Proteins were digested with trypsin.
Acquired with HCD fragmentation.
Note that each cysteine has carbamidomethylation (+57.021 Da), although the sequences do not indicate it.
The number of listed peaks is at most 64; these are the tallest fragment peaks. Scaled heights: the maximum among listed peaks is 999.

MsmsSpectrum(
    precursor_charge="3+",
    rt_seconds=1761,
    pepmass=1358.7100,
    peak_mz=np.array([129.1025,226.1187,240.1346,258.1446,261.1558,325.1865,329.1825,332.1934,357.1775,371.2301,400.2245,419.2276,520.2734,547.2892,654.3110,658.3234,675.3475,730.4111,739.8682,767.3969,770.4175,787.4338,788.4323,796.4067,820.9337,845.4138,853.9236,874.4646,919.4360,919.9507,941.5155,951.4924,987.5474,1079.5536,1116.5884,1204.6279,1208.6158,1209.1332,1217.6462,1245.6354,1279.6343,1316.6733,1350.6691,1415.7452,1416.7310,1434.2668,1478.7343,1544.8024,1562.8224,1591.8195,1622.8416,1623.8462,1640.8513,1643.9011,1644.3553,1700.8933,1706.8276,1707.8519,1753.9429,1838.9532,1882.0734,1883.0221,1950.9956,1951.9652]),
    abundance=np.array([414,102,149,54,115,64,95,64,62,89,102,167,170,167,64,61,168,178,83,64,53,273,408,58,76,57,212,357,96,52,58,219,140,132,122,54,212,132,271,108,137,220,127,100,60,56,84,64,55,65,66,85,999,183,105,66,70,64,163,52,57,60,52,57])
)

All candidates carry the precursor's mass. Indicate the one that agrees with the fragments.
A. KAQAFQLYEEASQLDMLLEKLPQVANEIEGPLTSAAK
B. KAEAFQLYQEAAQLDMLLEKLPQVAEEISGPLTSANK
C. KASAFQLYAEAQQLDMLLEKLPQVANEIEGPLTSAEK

B, which is KAEAFQLYQEAAQLDMLLEKLPQVAEEISGPLTSANK.

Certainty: 99%
Assignments: {"1640.8513": "y16", "129.1025": "y1-H2O", "788.4323": "b7", "874.4646": "y9", "787.4338": "y8", "1217.6462": "b21++", "1316.6733": "y13", "951.4924": "b8", "853.9236": "b15++", "730.4111": "y7", "520.2734": "y5", "675.3475": "b6", "547.2892": "b5", "419.2276": "y4", "1753.9429": "y17", "240.1346": "int. EK-H2O", "987.5474": "y10", "1279.6343": "b11", "1079.5536": "b9", "1209.1332": "b21-NH3++", "1350.6691": "b12", "1116.5884": "y11", "261.1558": "y2", "1245.6354": "y12", "1644.3553": "b29++", "226.1187": "int. PQ", "400.2245": "b4", "1415.7452": "y14", "919.4360": "b16++", "329.1825": "b3", "371.2301": "int. LEK", "1623.8462": "y16-H2O isotope", "1478.7343": "b13", "739.8682": "b13++", "820.9337": "y16++", "1706.8276": "b15", "1622.8416": "y16-H2O", "1591.8195": "b14", "332.1934": "y3", "654.3110": "int. PQVAEE", "325.1865": "int. PQV", "357.1775": "int. QLD", "658.3234": "b6-NH3", "941.5155": "y18++", "796.4067": "b14++", "845.4138": "b15-NH3++", "258.1446": "int. EK", "770.4175": "b7-H2O"}